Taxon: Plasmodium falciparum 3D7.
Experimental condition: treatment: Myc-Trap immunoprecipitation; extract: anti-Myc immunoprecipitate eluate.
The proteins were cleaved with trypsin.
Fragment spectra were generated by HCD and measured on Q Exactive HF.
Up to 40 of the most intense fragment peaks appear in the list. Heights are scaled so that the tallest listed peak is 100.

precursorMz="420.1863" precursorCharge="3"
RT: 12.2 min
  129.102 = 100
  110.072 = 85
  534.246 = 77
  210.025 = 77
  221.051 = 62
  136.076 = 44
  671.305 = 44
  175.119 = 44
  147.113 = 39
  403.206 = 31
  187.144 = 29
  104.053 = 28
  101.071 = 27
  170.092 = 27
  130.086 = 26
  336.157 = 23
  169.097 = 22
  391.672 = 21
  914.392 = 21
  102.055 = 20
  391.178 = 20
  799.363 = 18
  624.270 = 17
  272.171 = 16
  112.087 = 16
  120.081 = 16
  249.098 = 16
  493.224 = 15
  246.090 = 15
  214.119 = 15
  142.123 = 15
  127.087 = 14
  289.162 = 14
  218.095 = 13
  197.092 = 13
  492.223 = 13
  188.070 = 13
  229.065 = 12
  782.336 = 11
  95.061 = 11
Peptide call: VNMDQHMNNR - 0.99
Modifications: none
Cleavages seen: 8 of 9
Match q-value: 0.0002
Protein match: Uncharacterized protein (PF3D7_1349500, A0A5K1K9F8)
Position in protein: 2371-2380
Taxon: Plasmodium falciparum
Stretches of unproven order: V1-N2
Interpreted peaks:
101.07  imm Q
104.05  imm M
110.07  imm H
112.09  imm R-NH3
175.12  y1
197.09  b2-NH3
214.12  b2
289.16  y2
336.16  y5^2
391.67  y6-NH3^2
403.21  y3
534.25  y4
671.31  y5
782.34  y6-NH3
799.36  y6
914.39  y7